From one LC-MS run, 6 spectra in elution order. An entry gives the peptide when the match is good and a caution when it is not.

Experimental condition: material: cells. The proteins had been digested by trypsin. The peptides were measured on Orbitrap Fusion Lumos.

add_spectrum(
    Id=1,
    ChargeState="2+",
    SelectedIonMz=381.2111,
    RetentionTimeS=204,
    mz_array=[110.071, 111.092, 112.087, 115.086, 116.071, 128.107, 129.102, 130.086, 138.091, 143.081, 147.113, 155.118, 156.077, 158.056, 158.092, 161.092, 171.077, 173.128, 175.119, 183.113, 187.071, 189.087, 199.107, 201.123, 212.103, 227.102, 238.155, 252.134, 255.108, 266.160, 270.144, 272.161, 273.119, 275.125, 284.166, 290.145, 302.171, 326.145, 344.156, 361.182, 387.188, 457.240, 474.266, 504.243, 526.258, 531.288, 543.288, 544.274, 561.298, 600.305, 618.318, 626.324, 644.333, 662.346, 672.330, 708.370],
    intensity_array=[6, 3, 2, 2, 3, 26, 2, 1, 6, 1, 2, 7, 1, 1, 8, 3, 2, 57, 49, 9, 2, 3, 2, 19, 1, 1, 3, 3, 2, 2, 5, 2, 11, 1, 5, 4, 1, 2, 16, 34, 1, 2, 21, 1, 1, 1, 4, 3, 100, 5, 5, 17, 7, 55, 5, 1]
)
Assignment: VTSIADR
Confidence in the match: 98%
Mass error: -0.4 ppm
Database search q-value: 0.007
Assigned peaks:
ion	m/z
y1	175.119
y2	290.145
y3	361.182
y4	474.266
y5	561.298
y6	662.346
b2	201.123
y1-NH3	158.092
y2-NH3	273.119
y3-NH3	344.156
y4-NH3	457.240
y5-H2O	543.288
y5-NH3	544.274
y6-H2O	644.333
b2-H2O	183.113
b3-H2O	270.144
a2	173.128
int(TS-CO)	161.092
int(TS-H2O)	171.077
int(AD)	187.071
int(TS)	189.087
int(SIA)	272.161
int(TSI)	302.171
int(SIAD)	387.188
Imm-R-NH3	112.087

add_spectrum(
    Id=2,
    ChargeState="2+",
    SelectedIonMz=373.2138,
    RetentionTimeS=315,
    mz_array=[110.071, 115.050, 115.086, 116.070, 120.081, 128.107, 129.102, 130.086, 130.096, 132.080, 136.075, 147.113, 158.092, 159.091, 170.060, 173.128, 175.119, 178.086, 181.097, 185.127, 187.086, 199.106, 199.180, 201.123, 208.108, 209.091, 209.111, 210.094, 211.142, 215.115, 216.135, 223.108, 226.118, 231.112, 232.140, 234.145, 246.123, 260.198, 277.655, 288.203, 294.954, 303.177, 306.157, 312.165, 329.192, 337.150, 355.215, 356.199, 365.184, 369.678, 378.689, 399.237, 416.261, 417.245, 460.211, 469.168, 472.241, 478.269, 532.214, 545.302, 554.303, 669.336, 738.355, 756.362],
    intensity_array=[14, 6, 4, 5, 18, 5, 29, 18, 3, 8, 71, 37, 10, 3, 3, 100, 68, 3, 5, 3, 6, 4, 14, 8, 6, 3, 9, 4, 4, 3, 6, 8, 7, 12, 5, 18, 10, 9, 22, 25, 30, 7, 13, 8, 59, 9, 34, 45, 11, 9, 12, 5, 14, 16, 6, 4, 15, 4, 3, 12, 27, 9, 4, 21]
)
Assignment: no reliable match

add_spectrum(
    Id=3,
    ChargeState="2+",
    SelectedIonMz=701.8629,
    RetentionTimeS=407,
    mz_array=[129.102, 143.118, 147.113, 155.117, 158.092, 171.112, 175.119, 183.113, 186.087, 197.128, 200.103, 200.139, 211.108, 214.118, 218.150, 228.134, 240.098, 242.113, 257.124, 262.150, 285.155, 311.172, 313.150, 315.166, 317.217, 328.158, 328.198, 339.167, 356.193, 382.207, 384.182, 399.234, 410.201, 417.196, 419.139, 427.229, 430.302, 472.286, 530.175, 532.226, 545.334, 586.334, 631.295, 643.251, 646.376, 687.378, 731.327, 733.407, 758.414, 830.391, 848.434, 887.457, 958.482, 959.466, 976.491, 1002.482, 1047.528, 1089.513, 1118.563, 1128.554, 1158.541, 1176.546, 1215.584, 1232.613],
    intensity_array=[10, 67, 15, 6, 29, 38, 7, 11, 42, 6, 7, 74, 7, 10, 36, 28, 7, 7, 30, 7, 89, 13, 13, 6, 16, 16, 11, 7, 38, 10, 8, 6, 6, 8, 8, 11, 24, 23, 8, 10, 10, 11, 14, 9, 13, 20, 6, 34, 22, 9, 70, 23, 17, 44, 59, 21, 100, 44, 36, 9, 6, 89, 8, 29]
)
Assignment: no peptide assigned

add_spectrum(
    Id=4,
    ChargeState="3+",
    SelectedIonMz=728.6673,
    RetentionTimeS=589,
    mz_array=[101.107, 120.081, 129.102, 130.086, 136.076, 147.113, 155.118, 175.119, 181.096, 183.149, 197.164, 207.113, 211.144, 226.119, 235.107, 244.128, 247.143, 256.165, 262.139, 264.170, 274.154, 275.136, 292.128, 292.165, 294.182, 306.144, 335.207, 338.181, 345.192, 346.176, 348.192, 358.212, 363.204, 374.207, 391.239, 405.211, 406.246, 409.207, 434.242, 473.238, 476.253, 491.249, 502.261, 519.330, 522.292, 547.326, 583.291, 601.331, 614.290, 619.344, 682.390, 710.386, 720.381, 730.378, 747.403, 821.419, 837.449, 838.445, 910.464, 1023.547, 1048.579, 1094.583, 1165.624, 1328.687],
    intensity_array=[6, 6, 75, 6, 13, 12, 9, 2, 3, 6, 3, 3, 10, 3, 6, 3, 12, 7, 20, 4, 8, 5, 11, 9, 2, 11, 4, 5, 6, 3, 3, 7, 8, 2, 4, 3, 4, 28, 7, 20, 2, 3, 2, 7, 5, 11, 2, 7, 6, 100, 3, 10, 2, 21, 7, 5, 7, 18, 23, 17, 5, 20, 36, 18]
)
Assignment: none found

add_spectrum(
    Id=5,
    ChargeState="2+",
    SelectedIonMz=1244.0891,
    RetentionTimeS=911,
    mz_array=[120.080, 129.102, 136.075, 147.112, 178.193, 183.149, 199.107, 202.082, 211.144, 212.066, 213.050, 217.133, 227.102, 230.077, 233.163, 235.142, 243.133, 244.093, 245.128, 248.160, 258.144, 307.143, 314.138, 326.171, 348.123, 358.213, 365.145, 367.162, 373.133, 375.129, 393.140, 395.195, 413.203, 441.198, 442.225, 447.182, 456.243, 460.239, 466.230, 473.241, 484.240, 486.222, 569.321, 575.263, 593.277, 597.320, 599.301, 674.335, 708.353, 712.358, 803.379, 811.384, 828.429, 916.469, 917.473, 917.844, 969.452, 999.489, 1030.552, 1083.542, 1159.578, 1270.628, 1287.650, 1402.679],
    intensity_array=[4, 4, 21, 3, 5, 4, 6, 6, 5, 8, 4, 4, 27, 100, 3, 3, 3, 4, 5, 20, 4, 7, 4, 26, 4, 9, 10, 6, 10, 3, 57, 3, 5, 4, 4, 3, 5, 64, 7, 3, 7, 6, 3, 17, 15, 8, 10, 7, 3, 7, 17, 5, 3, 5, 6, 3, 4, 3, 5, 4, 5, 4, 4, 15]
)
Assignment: unidentified

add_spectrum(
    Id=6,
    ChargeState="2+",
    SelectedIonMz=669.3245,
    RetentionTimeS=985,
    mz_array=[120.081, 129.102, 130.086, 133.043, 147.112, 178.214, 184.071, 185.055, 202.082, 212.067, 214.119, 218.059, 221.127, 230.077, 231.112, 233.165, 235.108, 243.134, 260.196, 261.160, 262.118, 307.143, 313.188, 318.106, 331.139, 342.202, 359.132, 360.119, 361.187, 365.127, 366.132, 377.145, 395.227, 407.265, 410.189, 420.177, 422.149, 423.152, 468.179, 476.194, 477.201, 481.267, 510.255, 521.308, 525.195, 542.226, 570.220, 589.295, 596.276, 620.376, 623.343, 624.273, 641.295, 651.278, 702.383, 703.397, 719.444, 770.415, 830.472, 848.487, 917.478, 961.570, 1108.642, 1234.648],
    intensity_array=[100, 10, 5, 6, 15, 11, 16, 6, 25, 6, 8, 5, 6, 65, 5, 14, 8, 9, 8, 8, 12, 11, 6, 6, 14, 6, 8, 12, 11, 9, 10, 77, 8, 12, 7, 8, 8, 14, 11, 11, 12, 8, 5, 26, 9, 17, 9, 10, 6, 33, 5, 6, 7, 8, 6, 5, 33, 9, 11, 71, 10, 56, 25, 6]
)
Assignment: unidentified